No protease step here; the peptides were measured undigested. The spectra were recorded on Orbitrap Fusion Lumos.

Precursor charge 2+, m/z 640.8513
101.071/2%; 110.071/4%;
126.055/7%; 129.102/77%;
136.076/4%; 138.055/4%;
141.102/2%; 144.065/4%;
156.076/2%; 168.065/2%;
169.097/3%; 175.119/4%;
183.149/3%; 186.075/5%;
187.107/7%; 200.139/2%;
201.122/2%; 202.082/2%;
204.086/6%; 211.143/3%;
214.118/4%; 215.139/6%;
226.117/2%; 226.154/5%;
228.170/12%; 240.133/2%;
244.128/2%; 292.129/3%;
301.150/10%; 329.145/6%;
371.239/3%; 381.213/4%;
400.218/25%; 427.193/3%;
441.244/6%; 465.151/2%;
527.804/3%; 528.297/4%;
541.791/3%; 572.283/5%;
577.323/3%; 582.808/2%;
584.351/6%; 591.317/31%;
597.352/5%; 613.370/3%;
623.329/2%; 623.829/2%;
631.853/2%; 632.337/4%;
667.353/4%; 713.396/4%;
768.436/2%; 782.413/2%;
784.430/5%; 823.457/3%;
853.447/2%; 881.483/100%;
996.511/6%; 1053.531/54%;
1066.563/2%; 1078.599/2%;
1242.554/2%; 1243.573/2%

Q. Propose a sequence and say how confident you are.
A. VKGDPAENVRPV
Est. probability: 0.99

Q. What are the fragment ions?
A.
  881.483 y8
  1053.531 y10
  591.317 y11++
  400.218 b4
  228.170 b2
  301.150 int KGD
  441.244 y8++
  584.351 y5
  996.511 y9
  215.139 y2
  784.430 y7
  667.353 int PAENVR
  632.337 parent-NH3++
  713.396 y6
  214.118 int NV
  371.239 y3
  211.143 b2-NH3
  169.097 int PA
  141.102 int PA-CO
  582.808 y11-NH3++
  1066.563 b10

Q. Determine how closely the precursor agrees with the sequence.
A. Calculated m/z: 640.8515; error: -0.3 ppm.

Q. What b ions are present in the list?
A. b2, b4 and b10.

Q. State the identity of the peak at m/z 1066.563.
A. m/z 1066.563 is identified as b10, representing the first 10 residues (VKGDPAENVR), charge 1+.